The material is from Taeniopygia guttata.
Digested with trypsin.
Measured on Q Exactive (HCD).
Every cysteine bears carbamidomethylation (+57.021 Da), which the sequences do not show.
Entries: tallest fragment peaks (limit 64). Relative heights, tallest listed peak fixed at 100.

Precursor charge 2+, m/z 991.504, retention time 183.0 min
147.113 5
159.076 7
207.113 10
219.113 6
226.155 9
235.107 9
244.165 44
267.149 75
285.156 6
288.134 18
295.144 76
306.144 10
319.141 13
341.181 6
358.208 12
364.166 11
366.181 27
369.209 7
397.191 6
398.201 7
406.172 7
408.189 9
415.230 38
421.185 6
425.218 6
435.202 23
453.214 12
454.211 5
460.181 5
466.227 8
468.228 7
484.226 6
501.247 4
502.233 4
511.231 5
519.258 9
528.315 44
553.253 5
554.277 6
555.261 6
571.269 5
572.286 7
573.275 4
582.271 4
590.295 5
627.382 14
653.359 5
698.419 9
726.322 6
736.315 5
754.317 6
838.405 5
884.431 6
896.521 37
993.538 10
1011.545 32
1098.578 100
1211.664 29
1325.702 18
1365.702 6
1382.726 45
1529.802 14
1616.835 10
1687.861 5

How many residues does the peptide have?
It contains 19 residues.

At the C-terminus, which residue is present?
K, that is, lysine.

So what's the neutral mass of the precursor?
Mass (neutral) 1980.993 Da, computed as (m/z − 1.00728) × 2.

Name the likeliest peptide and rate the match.
FFASFGNLSS[Formyl]PTAVLGNPK
ID confidence: 90%

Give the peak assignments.
y11	1098.578
b2	295.144
a2	267.149
y14	1382.726
y5	528.315
y2	244.165
y4	415.230
y9	896.521
y10	1011.545
y12	1211.664
b3	366.181
b4-18	435.202
y13	1325.702
FAS-18 internal	288.134
y15	1529.802
y6	627.382
FGN internal	319.141
b4	453.214
y3	358.208
SF-28 internal	207.113
y16	1616.835
FAS internal	306.144
y10-18	993.538
y7	698.419
SF internal	235.107
y2-18	226.155
y4-17	398.201
AS internal	159.076
SFGN internal	406.172
b8	884.431
a4	425.218
b7-17	754.317
y14-17	1365.702
y3-17	341.181
GNL internal	285.156
FA internal	219.113
y1	147.113
y17	1687.861
b5-18	582.271

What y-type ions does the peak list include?
y1, y2, y3, y4, y5, y6, y7, y9, y10, y11, y12, y13, y14, y15, y16 and y17.